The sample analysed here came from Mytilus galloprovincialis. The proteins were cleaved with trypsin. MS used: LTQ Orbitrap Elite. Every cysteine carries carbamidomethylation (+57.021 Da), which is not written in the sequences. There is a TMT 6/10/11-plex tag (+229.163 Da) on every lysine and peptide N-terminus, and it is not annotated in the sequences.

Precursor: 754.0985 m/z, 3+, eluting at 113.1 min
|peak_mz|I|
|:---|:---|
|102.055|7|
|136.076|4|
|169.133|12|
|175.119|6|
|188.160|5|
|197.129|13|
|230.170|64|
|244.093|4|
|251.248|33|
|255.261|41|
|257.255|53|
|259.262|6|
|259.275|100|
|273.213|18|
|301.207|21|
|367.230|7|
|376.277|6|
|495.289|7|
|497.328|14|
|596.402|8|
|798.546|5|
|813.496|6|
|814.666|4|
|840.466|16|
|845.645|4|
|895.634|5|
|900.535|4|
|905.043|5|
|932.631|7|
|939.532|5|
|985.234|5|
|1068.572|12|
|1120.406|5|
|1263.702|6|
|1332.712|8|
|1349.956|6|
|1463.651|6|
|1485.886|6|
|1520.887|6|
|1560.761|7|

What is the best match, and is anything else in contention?
APVVEDVEMEQAKK
Reliability: 0.99

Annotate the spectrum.
Imm-E	102.06
tag ion	230.17
a1	273.21
b1	301.21
y1	376.28
b3	497.33
b4	596.40
b6	840.47
y4	932.63
b7	939.53
b8	1068.57